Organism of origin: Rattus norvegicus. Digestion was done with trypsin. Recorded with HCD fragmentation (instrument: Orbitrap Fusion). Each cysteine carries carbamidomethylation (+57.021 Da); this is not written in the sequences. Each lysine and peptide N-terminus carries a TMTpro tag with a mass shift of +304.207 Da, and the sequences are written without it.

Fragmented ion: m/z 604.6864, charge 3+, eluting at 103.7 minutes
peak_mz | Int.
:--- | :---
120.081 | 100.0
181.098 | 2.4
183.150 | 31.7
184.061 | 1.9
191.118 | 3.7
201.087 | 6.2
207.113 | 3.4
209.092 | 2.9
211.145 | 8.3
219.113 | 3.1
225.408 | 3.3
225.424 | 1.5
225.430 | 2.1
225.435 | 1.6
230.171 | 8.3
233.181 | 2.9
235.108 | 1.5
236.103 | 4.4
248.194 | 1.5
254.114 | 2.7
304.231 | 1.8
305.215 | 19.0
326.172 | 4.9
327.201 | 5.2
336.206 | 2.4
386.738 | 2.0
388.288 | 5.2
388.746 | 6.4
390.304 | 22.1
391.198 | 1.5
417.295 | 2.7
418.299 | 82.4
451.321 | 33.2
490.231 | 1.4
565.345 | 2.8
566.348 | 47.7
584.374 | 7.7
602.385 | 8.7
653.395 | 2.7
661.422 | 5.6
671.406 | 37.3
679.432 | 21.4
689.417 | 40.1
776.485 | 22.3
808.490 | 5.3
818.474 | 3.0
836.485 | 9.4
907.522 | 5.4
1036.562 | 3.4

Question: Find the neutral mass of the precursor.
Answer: It is 1811.037 Da, since (m/z − 1.00728) × 3 gives that value.

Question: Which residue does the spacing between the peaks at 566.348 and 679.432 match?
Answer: The spacing of 113.084 matches leucine or isoleucine (L/I), whose residue mass is 113.084.

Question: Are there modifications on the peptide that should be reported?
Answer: No.

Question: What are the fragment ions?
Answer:
451.321 → y1 +K
566.348 → y2 +D
679.432 → y3 +L
776.485 → y4 +P
388.746 → y4^2
418.299 → b1 +L
602.385 → b3 +PS
689.417 → b4 +S
836.485 → b5 +F
907.522 → b6 +A
1036.562 → b7 +E
661.422 → y3-H2O
584.374 → b3-H2O
671.406 → b4-H2O
818.474 → b5-H2O
390.304 → a1
808.490 → a5
183.150 → internal PL-CO
191.118 → internal FA-CO
201.087 → internal AE
207.113 → internal SF-CO
211.145 → internal PL
219.113 → internal FA
235.108 → internal SF
326.172 → internal PLD
490.231 → internal PSSFA
120.081 → imm. F
305.215 → whole tag

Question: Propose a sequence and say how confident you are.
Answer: LPSSFAEPLDK
Confidence: 99%

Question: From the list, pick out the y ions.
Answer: y1, y2, y3 and y4.

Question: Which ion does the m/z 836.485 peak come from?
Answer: The peak at m/z 836.485 belongs to b5, i.e. the first 5 residues (LPSSF), charge 1+.

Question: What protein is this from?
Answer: Microtubule-associated protein 2 (Map2, P15146), residues 167 to 177.